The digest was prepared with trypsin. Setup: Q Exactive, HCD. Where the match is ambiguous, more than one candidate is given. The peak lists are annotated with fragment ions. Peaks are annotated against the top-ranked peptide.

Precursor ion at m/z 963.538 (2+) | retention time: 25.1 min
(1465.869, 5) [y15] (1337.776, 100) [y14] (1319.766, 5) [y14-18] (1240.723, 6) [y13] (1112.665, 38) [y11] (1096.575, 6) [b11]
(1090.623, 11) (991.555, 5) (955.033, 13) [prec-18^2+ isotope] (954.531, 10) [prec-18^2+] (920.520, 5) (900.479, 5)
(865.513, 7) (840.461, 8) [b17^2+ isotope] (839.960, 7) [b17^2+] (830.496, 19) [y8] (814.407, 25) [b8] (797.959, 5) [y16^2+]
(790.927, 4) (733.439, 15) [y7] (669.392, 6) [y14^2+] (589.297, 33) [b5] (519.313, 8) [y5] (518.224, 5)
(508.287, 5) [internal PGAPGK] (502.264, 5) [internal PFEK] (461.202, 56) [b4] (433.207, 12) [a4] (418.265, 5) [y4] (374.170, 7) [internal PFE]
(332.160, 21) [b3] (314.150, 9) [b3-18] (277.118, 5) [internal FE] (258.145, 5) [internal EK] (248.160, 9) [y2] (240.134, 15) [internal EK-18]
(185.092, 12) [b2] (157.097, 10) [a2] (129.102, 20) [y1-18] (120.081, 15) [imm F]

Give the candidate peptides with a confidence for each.
SPFEKPGAPGKPTITAVTK 99%

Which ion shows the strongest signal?
m/z 1337.776: y14, the last 14 residues (PGAPGKPTITAVTK), charge 1+.

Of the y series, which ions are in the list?
y2, y4, y5, y7, y8, y11, y13, y14, y15 and y16.

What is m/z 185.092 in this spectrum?
The ion b2 accounts for m/z 185.092: the first 2 residues (SP), charge 1+.